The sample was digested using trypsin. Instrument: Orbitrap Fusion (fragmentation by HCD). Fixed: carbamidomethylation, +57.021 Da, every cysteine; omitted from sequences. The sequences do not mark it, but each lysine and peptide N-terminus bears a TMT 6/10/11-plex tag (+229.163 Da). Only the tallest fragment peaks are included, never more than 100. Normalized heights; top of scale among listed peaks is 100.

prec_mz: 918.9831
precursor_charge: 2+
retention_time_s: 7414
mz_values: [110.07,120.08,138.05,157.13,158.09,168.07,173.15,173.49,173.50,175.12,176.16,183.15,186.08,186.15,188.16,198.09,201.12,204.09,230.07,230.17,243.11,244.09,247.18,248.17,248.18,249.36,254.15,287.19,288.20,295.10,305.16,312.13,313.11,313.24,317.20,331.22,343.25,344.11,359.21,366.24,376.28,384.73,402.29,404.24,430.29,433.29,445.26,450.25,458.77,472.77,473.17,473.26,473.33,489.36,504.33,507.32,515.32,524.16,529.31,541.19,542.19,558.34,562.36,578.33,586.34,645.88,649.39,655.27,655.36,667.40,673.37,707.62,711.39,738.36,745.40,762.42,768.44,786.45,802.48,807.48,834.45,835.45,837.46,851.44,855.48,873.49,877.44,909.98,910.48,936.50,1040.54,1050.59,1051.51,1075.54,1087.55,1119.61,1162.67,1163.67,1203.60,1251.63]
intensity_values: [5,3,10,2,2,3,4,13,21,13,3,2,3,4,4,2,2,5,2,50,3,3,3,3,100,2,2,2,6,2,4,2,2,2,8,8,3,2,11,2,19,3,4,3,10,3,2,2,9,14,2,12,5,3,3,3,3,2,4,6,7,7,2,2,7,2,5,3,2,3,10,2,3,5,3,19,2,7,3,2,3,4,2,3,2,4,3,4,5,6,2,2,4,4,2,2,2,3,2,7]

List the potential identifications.
ENISISSDQLAQFR
Match probability: 99%
Competing matches: nothing close

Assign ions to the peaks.
175.12	y1
450.25	y3
762.42	y6
877.44	y7
1051.51	y9
1251.63	y11
359.21	b1
473.26	b2
586.34	b3
673.37	b4
786.45	b5
873.49	b6
1075.54	b8
1203.60	b9
158.09	y1-NH3
305.16	y2-NH3
745.40	y6-NH3
655.36	b4-H2O
768.44	b5-H2O
855.48	b6-H2O
331.22	a1
445.26	a2
558.34	a3
909.98	precursor-H2O++
910.48	precursor-NH3++
120.08	imm F
230.17	tag ion